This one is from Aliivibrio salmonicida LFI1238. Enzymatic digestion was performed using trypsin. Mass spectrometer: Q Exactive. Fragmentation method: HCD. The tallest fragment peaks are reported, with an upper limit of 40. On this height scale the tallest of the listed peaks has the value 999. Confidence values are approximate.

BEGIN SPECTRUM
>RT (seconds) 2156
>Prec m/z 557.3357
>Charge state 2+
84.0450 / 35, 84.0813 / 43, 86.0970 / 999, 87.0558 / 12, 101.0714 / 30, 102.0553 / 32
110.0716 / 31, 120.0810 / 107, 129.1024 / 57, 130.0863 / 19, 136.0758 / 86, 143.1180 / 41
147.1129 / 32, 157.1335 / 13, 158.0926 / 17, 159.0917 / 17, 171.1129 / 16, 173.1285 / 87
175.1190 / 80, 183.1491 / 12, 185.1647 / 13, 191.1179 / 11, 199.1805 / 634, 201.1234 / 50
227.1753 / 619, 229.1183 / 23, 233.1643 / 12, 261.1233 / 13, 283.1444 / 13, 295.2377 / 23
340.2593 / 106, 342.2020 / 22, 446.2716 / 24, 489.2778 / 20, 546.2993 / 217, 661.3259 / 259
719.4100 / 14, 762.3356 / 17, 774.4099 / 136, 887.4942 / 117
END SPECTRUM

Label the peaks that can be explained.
86.0970,imm(L/I)
199.1805,a2
227.1753,b2
661.3259,y7
546.2993,y6
774.4099,y8
887.4942,y9
340.2593,b3
173.1285,int(SL-CO)
175.1190,y1
201.1234,int(SL)
229.1183,int(ID)
342.2020,int(LID)
489.2778,y5
158.0926,y1-NH3

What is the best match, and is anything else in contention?
ILLIDGGGSLR
Match confidence: 99%
Alternative assignments: none

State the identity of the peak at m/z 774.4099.
m/z 774.4099 represents y8, namely the last 8 residues (IDGGGSLR), charge 1+.

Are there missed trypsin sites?
No missed sites.